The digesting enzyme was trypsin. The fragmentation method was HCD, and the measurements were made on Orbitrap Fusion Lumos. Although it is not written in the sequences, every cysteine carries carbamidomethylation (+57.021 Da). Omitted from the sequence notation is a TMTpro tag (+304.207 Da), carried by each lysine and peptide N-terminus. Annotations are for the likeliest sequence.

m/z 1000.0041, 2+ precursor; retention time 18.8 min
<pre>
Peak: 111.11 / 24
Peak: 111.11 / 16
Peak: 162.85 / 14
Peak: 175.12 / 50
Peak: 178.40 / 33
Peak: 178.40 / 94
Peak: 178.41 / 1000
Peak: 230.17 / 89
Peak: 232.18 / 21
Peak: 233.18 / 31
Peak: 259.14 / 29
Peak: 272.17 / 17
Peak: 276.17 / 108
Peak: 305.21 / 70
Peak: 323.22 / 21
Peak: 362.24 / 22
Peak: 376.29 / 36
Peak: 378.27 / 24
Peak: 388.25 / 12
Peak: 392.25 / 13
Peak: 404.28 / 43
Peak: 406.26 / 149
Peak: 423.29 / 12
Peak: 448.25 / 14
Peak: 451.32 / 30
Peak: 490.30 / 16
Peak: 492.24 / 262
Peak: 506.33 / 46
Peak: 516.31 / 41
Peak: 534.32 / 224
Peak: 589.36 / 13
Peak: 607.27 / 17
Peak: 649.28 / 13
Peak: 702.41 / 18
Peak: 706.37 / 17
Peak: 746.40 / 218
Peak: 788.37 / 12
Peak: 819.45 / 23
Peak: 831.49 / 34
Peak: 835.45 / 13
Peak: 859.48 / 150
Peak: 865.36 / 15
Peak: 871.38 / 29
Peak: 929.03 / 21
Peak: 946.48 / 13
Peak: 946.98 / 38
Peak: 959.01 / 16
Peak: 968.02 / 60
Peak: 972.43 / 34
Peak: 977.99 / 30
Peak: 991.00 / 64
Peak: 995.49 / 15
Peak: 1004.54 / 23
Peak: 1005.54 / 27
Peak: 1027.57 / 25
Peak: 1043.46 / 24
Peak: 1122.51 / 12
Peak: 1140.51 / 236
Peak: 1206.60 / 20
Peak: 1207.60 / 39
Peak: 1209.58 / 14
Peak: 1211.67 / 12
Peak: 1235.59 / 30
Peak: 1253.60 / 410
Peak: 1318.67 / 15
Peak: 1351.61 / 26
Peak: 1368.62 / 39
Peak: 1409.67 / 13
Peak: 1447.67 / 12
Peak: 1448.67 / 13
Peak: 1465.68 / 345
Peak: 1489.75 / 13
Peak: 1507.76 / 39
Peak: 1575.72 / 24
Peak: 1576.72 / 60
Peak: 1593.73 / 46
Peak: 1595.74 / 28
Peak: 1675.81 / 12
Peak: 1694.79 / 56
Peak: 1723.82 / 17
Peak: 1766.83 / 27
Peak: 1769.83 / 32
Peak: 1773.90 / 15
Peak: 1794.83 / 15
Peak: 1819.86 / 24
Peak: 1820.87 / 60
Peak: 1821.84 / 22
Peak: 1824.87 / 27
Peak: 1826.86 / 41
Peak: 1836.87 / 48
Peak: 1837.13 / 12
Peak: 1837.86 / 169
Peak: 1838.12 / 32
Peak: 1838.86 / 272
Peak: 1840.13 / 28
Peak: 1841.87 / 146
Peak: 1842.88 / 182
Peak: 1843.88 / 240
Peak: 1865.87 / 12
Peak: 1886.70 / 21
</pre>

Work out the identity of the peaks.
| m/z | ion |
|---|---|
| 175.12 | y1 |
| 259.14 | y2-NH3 |
| 276.17 | y2 |
| 305.21 | whole tag |
| 378.27 | a1 |
| 406.26 | b1 |
| 492.24 | y4 |
| 506.33 | a2 |
| 516.31 | b2-H2O |
| 534.32 | b2 |
| 607.27 | y5 |
| 649.28 | int(PATTYD) |
| 746.40 | b4 |
| 788.37 | y14-H2O++ |
| 831.49 | a5 |
| 859.48 | b5 |
| 871.38 | y7 |
| 972.43 | y8 |
| 991.00 | precursor-H2O++ |
| 1027.57 | b7 |
| 1043.46 | y9 |
| 1122.51 | y10-H2O |
| 1140.51 | y10 |
| 1211.67 | b9-H2O |
| 1235.59 | y11-H2O |
| 1253.60 | y11 |
| 1351.61 | y12-NH3 |
| 1368.62 | y12 |
| 1447.67 | y13-H2O |
| 1448.67 | y13-H2O M+1 |
| 1465.68 | y13 |
| 1489.75 | b11-H2O |
| 1507.76 | b11 |
| 1575.72 | y14-H2O |
| 1576.72 | y14-NH3 |
| 1593.73 | y14 |
| 1723.82 | b13 |
| 1824.87 | b14 |

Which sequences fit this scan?
TQPDLPATTYDSETR, very high, 99%

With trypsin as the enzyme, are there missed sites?
None present.

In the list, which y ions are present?
y1, y2, y4, y5, y7, y8, y9, y10, y11, y12, y13 and y14.